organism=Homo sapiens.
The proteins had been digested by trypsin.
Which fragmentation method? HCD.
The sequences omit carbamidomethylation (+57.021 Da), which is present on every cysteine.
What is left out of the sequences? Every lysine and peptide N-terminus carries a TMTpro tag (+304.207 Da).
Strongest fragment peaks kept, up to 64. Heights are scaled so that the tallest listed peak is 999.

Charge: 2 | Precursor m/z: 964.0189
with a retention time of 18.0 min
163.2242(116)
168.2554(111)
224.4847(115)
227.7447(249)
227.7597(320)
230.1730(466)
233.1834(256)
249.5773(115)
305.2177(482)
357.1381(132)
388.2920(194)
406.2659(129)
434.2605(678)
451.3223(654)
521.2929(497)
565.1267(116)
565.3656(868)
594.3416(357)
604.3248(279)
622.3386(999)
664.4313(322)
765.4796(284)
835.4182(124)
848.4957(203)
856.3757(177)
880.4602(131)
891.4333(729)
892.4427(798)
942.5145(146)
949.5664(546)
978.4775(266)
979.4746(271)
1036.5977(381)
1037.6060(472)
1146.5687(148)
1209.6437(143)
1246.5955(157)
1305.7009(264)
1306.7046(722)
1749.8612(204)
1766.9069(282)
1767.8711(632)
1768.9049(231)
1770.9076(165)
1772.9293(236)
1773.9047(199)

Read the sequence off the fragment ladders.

The precursor m/z of 964.0189 at charge 2+ translates to a neutral mass of 1926.023 Da.

From the C-terminus, the y series, with water plus one proton (19.018) as its origin:
y1 451.3223: +432.3045 = K(+304.21)
y2 565.3656: +114.0433 = N
y3 664.4313: +99.0657 = V
y4 765.4796: +101.0483 = T
y6 949.5664: +184.0868 = possibly P + S (order not shown)
y7 1036.5977: +87.0313 = S
y(n) 1305.7009: +269.1032 = a gap, left open
Mass difference, last y ion to MH+: 621.33 = possibly M + W, after taking off the terminal +304.21 (order not shown)

Take a proton (1.007) as the start and read the b series from the N-terminus:
b1 434.2605: +433.2532 = E with the terminal +304.21
b2 521.2929: +87.0324 = S
b3 622.3386: +101.0457 = T
b(n) 891.4333: +269.0947 = a gap, left open
b(n) 978.4775: +87.0442 = S

From these steps alone: EST<gap 269.0947>S<gap 184.0868>TVNK.

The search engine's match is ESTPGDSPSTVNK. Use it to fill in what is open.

The gap of 269.0947 is PGD, calculated 269.101.
The gap of 184.0868 is PS, calculated 184.085.
The whole peptide comes to 1926.019 Da, against 1926.023 measured.

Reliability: 0.99
Peaks accounted for:
- 305.2177: intact tag
- 406.2659: a1
- 434.2605: b1
- 451.3223: y1
- 521.2929: b2
- 565.3656: y2
- 594.3416: a3
- 604.3248: b3-H2O
- 622.3386: b3
- 664.4313: y3
- 765.4796: y4
- 891.4333: b6
- 892.4427: b6 isotope
- 949.5664: y6
- 978.4775: b7
- 979.4746: b7 isotope
- 1036.5977: y7
- 1037.6060: y7 isotope
- 1305.7009: y10